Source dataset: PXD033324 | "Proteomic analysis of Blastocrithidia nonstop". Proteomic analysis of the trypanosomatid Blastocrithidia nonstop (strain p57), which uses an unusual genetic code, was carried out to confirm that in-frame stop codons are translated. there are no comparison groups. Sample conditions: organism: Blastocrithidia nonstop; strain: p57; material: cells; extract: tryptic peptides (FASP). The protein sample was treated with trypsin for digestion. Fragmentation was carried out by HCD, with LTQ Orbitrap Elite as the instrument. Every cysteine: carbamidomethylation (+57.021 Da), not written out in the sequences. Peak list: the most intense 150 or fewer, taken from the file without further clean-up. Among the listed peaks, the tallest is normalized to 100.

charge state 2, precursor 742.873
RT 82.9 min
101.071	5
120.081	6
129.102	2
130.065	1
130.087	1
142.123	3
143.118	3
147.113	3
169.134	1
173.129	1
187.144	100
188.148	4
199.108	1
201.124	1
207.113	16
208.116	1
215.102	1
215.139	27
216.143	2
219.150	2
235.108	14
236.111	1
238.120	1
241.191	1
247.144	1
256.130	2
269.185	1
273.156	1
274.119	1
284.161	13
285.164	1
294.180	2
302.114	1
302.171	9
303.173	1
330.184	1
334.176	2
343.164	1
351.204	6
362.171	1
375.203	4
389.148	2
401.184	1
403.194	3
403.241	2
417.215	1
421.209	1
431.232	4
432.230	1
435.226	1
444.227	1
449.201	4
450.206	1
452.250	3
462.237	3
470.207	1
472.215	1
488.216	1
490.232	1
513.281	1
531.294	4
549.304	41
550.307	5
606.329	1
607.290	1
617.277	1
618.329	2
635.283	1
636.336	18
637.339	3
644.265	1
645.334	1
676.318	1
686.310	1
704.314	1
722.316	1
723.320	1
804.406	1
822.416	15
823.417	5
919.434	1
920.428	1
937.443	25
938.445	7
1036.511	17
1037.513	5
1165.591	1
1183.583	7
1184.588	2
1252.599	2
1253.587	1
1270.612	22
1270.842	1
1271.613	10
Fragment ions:
mz,ion
147.113,y1 +K
294.180,y2 +F
351.204,y3 +G
452.250,y4 +T
549.304,y5 +P
636.336,y6 +S
822.416,y7 +W
937.443,y8 +D
1036.511,y9 +V
1183.583,y10 +F
1270.612,y11 +S
215.139,b2 +TI
302.171,b3 +S
129.102,y1-H2O
130.087,y1-NH3
334.176,y3-NH3
435.226,y4-NH3
531.294,y5-H2O
618.329,y6-H2O
804.406,y7-H2O
403.194,y7-NH3 2+
919.434,y8-H2O
1252.599,y11-H2O
1253.587,y11-NH3
284.161,b3-H2O
431.232,b4-H2O
187.144,a2
173.129,internal IS-CO
199.108,internal PT
201.124,internal IS
207.113,internal SF-CO
215.102,internal VD
219.150,internal FV-CO
235.108,internal SF
238.120,internal PTG-H2O
247.144,internal FV
256.130,internal PTG
274.119,internal WS
302.114,internal DW
343.164,internal SPTG
362.171,internal FVD
389.148,internal DWS
401.184,internal VDW
449.201,internal SFVD
488.216,internal VDWS
120.081,Imm-F
188.148,a2 isotope
208.116,internal SF-CO isotope
216.143,b2 isotope
236.111,internal SF isotope
285.164,b3-H2O isotope
303.173,b3 isotope
450.206,internal SFVD isotope
550.307,y5 isotope
637.339,y6 isotope
823.417,y7 isotope
938.445,y8 isotope
1037.513,y9 isotope
1184.588,y10 isotope
1271.613,y11 isotope
Peptide call: TISFVDWSPTGFK
Probability correct: 99%
Modified residues: none; Formula: C71H101N15O20; Order not shown by the fragments: T1-I2